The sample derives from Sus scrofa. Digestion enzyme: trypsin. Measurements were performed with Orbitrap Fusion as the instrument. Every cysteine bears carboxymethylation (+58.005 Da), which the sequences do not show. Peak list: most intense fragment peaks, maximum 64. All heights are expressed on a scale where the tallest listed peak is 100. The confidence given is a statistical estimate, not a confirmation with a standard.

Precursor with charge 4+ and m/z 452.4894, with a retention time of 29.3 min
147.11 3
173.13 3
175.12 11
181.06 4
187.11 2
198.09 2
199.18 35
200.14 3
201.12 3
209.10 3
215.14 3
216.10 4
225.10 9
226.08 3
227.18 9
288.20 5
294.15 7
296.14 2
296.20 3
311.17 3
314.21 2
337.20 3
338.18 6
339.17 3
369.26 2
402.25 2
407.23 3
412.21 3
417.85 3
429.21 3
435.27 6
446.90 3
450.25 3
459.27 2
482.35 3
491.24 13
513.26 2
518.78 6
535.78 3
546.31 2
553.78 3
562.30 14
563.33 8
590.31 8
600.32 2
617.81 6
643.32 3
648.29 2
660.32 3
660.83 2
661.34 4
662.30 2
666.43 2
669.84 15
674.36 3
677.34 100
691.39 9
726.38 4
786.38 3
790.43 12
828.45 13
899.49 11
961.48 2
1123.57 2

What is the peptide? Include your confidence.
QNLLSQSHAHQQFLR
Match confidence: almost certain, 99%
Next best: none close

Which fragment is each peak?
ion	m/z
y11++	669.84
y9++	562.30
y6	828.45
y7	899.49
y1	175.12
b2-H2O	225.10
y5	691.39
y4	563.33
y3	435.27
b3-H2O	338.18
y8++	518.78
y10-NH3++	617.81
y2	288.20
y12++	726.38
y5-NH3	674.36
y11+++	446.90
internal LLS-H2O	296.20
y9-NH3++	553.78
b2-NH3	226.08
y7++	450.25
b3-NH3	339.17
y4-NH3	546.31
internal SHA	296.14
y9	1123.57
internal LLS	314.21
b9-H2O	961.48
y11-H2O++	660.83